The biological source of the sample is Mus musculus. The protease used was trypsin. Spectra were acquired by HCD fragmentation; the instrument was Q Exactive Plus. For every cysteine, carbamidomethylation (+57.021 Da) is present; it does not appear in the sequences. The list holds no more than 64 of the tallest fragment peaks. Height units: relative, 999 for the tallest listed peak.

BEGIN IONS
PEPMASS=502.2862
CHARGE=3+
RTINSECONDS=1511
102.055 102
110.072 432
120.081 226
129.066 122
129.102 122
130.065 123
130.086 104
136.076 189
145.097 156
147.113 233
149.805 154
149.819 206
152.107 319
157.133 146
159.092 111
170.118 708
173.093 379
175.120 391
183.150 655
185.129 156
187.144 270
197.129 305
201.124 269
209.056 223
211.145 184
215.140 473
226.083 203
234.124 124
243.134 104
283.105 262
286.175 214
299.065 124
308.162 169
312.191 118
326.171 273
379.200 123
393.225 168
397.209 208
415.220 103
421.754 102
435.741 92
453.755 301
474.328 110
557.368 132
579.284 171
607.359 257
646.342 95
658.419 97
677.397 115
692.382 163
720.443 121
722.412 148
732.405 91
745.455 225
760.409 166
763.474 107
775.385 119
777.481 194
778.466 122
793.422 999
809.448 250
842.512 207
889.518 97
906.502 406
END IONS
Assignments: {"147.113": "y1 +K", "474.328": "y3 +K(+86.04)I", "722.412": "y5 +TM(+15.99)", "809.448": "y6 +S", "906.502": "y7 +P", "453.755": "y7^2+", "243.134": "b2 +EI", "415.220": "b4 +TA", "129.102": "y1-H2O", "130.086": "y1-NH3", "557.368": "y4-CH4SO", "658.419": "y5-CH4SO", "421.754": "y7-CH4SO^2+", "326.171": "b3-H2O", "397.209": "b4-H2O", "102.055": "a1", "215.140": "a2", "286.175": "ITA internal"}
Putative peptide: EITALAPSTM(+15.99)K(+86.04)IK
Assignment confidence: 90%
Close rivals: n/a
Chemical formula: C66H117N15O22S
Calculated mass: 1503.8218 Da
Error: +9.9 ppm
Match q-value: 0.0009
Observed mass: 1503.837 Da